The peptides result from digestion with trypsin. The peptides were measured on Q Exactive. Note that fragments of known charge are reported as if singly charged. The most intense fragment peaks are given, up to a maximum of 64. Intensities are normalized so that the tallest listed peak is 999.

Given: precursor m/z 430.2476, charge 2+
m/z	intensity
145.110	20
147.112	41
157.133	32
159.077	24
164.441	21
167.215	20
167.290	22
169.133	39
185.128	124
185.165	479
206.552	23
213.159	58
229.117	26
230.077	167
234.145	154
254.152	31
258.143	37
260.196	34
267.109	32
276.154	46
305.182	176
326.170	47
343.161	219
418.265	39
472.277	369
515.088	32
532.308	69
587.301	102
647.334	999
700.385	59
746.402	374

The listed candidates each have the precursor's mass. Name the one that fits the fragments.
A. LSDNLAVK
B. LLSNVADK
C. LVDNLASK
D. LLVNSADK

C, sequence LVDNLASK.

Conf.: 0.99
Assignments:
147.112	y1
234.145	y2
305.182	y3
418.265	y4
532.308	y5
647.334	y6
746.402	y7
213.159	b2
258.143	y5-NH3++
185.165	a2
157.133	LA-CO internal
159.077	AS internal
185.128	LA internal
230.077	DN internal
343.161	DNL internal